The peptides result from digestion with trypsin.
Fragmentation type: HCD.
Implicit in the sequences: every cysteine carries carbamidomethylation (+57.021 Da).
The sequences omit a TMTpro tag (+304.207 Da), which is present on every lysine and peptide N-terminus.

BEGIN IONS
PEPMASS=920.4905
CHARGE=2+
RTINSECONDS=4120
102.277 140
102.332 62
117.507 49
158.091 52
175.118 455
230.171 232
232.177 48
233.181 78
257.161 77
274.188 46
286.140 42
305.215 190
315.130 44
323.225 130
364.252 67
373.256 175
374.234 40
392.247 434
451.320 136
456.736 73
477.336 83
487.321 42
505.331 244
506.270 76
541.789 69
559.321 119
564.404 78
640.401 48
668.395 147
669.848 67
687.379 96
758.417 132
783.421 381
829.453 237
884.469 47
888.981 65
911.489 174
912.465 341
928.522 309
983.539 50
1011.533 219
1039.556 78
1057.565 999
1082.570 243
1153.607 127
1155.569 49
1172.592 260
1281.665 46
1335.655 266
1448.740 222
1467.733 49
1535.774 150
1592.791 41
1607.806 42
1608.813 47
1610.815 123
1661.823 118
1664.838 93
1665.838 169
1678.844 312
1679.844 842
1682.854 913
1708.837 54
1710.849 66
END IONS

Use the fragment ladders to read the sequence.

In neutral form, the 2+ precursor at m/z 920.4905 has a mass of 1838.966 Da.

Starting from water plus a proton (19.018), the y series reads from the C-terminus:
y1 175.118: +156.100 = R
y2 274.188: +99.070 = V
y3 373.256: +99.068 = V
y ion 559.321: +186.065 = a gap that fits W, or A + D, or E + G (order open)
y ion 687.379: +128.058 = Q
y ion 758.417: +71.038 = A
y ion 829.453: +71.036 = A
y ion 928.522: +99.069 = V
y ion 1057.565: +129.043 = E
y ion 1172.592: +115.027 = D
y ion 1335.655: +163.063 = Y
y ion 1448.740: +113.085 = L/I
The last y ion falls 391.23 short of MH+, which corresponds to S with the terminal +304.21

b-ion series, N-terminus onward, starting at 1.007 (a proton):
b1 392.247: +391.240 = S with the terminal +304.21
b2 505.331: +113.084 = L/I
b3 668.395: +163.064 = Y
b4 783.421: +115.026 = D
b5 912.465: +129.044 = E
b6 1011.533: +99.068 = V
b7 1082.570: +71.037 = A
b8 1153.607: +71.037 = A
b9 1281.665: +128.058 = Q
b ion 1467.733: +186.068 = a gap that fits W, or A + D, or E + G (order open)
From: last b ion; to: whole peptide (MH+ - H2O); difference: 354.23 = an unassigned stretch

Sequence with mass gaps: SLYDEVAAQ{186.068}VVR. L is written for L/I.

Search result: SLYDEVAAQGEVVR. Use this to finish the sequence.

GE accounts for the 186.068 gap (calc. 186.064).
Whole peptide: calculated 1838.970 Da, measured 1838.966.

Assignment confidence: near certain
Ion assignments: 175.118 y1, 274.188 y2, 373.256 y3, 559.321 y5, 687.379 y6, 758.417 y7, 829.453 y8, 928.522 y9, 1057.565 y10, 1172.592 y11, 1335.655 y12, 1448.740 y13, 392.247 b1, 505.331 b2, 668.395 b3, 783.421 b4, 912.465 b5, 1011.533 b6, 1082.570 b7, 1153.607 b8, 1281.665 b9, 1467.733 b11, 158.091 y1-NH3, 257.161 y2-NH3, 1039.556 y10-H2O, 1155.569 y11-NH3, 487.321 b2-H2O, 364.252 a1, 477.336 a2, 640.401 a3, 884.469 a5, 983.539 a6, 911.489 precursor-H2O(2+), 286.140 internal GEV, 315.130 internal QGE, 305.215 cleaved tag